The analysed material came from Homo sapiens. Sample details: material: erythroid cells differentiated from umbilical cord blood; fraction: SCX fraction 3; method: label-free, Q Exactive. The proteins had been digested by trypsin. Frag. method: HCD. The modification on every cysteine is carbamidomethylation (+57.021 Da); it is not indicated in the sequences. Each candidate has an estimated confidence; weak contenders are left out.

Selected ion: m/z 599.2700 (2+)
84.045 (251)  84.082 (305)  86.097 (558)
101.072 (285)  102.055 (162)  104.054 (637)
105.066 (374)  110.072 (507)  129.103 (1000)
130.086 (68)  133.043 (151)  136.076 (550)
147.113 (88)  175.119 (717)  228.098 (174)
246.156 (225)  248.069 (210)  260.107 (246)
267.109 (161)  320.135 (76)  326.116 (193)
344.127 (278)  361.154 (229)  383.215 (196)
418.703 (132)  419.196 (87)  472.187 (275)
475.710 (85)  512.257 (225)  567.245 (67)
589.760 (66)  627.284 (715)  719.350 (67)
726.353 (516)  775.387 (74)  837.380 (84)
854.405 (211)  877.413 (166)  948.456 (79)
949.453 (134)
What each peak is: y1 at 175.119, y5 at 627.284, immonium M at 104.054, y6 at 726.353, immonium H at 110.072, immonium Q at 101.072, b3 at 344.127, b4 at 472.187, a1 at 84.045, internal-MQ at 260.107, internal-TMQ at 361.154, y4 at 512.257, y2 at 246.156, y7 at 854.405, y3 at 383.215, b3-H2O at 326.116, immonium E at 102.055, internal-EH at 267.109, y7-H2O^2 at 418.703, y7-NH3^2 at 419.196, y7-NH3 at 837.380
Sequences that fit: {"[-17.0265]-QTMQVDEHAR": "confident"}
Mods: cyclisation to pyroglutamate on the N-terminus; Formula: C48H76N16O18S; Monoisotopic mass: 1196.5244 Da; Error: +0.9 ppm; Explained intensity: 60%; Backbone bonds with an ion: 7 of 9; Protein match: 3-ketoacyl-CoA thiolase, mitochondrial (ACAA2, P42765); Protein's organism: Homo sapiens